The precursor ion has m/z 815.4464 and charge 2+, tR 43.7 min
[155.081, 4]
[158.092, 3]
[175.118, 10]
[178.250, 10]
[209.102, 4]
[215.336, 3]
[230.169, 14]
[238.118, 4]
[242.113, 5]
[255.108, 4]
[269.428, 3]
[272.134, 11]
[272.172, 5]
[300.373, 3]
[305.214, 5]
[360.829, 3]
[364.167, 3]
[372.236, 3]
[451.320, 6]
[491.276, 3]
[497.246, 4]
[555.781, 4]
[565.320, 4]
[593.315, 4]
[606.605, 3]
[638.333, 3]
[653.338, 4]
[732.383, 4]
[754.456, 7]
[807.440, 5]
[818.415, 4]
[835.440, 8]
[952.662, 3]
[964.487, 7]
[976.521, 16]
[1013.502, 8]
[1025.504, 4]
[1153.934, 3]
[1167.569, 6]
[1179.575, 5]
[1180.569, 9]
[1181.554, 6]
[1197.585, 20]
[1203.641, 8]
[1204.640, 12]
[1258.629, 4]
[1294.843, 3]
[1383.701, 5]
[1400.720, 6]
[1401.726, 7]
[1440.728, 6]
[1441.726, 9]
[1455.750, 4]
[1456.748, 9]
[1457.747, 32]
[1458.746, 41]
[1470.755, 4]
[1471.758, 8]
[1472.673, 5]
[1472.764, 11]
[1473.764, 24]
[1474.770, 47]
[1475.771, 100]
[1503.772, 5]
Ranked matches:
1. RDHALLEEQSK[TMTpro]	80%
Ions assigned:
| m/z | ion |
|---|---|
| 255.108 | b2-NH3 |
| 272.134 | b2 |
| 305.214 | cleaved tag |
| 451.320 | y1 |
| 565.320 | a5 |
| 593.315 | b5 |
| 818.415 | b7-NH3 |
| 835.440 | b7 |
| 964.487 | b8 |
| 1179.575 | b10 |
| 1456.748 | y10-NH3 |

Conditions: Taxonomy: Homo sapiens. Conditioned medium (secretome) of IMR-90 fibroblasts; trypsin digestion, TMT labelling, pooling and fractionation; LC-MS/MS on an Orbitrap Fusion Lumos. Proteolysis was carried out with trypsin.